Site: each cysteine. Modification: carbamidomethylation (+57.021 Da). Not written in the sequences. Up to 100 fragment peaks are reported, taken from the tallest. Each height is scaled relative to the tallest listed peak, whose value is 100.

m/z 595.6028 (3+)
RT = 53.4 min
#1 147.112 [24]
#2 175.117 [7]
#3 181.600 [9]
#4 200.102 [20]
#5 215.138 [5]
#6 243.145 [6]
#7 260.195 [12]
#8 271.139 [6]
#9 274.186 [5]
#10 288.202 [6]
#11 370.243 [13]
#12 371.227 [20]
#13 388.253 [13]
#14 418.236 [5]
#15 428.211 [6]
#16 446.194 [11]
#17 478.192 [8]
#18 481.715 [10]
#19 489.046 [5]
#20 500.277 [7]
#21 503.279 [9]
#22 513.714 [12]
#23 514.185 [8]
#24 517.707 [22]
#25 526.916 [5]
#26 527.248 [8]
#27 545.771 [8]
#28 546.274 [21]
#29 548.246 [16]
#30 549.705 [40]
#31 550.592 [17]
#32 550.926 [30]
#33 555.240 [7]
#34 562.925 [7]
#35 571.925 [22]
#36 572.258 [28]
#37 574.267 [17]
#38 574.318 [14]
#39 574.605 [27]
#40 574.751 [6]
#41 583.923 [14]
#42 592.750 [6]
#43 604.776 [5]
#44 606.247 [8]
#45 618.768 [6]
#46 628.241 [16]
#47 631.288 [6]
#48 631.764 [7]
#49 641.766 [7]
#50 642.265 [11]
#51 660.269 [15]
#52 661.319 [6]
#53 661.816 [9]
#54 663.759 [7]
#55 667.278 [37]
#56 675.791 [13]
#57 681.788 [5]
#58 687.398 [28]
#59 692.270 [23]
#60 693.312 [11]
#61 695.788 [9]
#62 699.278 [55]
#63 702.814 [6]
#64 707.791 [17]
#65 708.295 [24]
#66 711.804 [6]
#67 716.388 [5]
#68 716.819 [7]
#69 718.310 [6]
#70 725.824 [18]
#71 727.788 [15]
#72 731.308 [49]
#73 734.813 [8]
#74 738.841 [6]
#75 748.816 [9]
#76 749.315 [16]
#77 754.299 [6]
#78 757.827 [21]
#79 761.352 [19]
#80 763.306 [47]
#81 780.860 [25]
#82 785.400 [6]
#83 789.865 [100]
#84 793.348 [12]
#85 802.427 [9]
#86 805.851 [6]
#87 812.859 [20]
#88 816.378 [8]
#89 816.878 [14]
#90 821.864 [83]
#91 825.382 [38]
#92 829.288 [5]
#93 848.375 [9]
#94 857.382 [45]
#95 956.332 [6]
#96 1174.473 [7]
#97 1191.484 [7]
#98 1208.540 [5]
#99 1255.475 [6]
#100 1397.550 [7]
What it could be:
  AAGAELVGM[Oxidation]EDLADQIK with a calcium ion in place of two protons (+37.947 Da); the site is not settled [90%]
Neutral mass: 1783.787 Da
Annotated peaks: 147.112 = y(1) +K, 260.195 = y(2) +I, 388.253 = y(3) +Q, 503.279 = y(4) +D, 574.318 = y(5) +A, 687.398 = y(6) +L, 802.427 = y(7) +D, 693.312 = y(12)(2+), 793.348 = y(14)(2+) +AE, 821.864 = y(15)(2+) +G, 548.246 = y(15)(3+), 857.382 = y(16)(2+) +A, 571.925 = y(16)(3+), 200.102 = b(3) +AAG, 271.139 = b(4) +A, 1397.550 = b(14), 370.243 = y(3)-H2O, 371.227 = y(3)-NH3, 785.400 = y(7)-NH3, 1208.540 = y(11)-CH4SO, 661.319 = y(12)-CH4SO(2+), 749.315 = y(13)-NH3(2+), 761.352 = y(14)-CH4SO(2+), 789.865 = y(15)-CH4SO(2+), 812.859 = y(15)-H2O(2+), 825.382 = y(16)-CH4SO(2+), 848.375 = y(16)-H2O(2+), 243.145 = a(4), 574.267 = p-CH4SO(3+), 428.211 = int LADQ, 572.258 = y(16)(3+) isotope, 574.605 = p-CH4SO(3+) isotope

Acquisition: The sample was digested using trypsin. Mass spectrometer Orbitrap Fusion Lumos, fragmentation HCD.